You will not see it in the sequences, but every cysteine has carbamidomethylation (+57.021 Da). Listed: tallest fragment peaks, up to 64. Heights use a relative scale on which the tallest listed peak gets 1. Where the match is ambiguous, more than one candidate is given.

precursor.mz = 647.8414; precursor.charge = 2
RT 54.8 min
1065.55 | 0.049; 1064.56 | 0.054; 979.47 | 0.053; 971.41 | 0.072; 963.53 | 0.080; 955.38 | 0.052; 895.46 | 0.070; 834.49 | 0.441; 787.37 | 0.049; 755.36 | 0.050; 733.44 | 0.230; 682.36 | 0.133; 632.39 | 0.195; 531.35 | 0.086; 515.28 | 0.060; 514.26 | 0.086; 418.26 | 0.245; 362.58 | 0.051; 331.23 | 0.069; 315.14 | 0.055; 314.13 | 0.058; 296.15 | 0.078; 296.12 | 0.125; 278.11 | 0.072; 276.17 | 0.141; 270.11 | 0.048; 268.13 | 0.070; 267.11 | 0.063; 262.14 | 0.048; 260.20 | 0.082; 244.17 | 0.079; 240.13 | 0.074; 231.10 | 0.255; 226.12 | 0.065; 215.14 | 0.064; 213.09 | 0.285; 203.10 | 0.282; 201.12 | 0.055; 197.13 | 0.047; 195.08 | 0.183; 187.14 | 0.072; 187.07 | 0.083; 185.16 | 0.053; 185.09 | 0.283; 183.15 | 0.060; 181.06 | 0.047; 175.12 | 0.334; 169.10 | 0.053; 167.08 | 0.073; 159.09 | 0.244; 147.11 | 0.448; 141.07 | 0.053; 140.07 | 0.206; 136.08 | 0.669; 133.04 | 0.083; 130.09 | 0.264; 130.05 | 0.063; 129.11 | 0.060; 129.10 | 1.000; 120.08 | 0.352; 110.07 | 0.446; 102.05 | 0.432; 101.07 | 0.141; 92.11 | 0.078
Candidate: ETTETTTLSAIK
Confidence in the match: almost certain, 99%
Modified residues: none
Elemental formula: C54H95N13O23
Protein match: non-specific serine/threonine protein kinase (MEDL_58966, A0A8S3UKW2)
Taxon: Mytilus edulis
Order taken from the database: E1-T2
Peak assignments:
m/z 102.05: a1+
m/z 129.10: y1-H2O+
m/z 130.09: y1-NH3+
m/z 147.11: y1+
m/z 203.10: a2+
m/z 213.09: b2-H2O+
m/z 231.10: b2+
m/z 260.20: y2+
m/z 314.13: b3-H2O+
m/z 331.23: y3+
m/z 418.26: y4+
m/z 531.35: y5+
m/z 632.39: y6+
m/z 733.44: y7+
m/z 834.49: y8+
m/z 963.53: y9+

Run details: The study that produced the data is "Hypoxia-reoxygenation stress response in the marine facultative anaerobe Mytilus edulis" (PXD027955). Sample origin: Mytilus edulis. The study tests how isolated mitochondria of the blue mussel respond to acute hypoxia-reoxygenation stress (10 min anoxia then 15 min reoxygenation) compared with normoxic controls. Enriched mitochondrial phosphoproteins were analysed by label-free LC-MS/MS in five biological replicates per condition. The sample: material: digestive gland mitochondria; extract: phosphoprotein enrichment; treatment: hypoxia-reoxygenation (10 min anoxia, 15 min reoxygenation). The digest was prepared with trypsin. The instrument was Q Exactive.